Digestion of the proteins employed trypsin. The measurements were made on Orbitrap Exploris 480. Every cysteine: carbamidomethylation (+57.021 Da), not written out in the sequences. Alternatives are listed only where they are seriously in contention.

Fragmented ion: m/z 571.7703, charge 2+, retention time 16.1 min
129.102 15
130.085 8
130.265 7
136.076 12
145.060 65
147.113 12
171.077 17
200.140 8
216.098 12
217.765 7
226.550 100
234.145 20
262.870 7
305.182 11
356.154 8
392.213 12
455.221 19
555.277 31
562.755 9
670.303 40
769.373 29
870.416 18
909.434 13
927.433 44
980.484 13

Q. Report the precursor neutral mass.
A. Applying (m/z − 1.00728) × 2 yields 1141.526 Da.

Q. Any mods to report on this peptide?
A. No modification to report.

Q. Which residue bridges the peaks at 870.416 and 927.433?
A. Measured gap 57.017 versus residue mass 57.021: a match to glycine (G).

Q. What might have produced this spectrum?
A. SGAGTVDYSASK (prob. 99%)

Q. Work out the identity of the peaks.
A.
ion	m/z
b2	145.060
y9	927.433
y6	670.303
y5	555.277
y7	769.373
y2	234.145
b6-H2O	455.221
y8	870.416
y1-H2O	129.102
y9-H2O	909.434
y1	147.113
b3	216.098
y4	392.213
Imm-Y	136.076
y3	305.182
b5-H2O	356.154
y1-NH3	130.085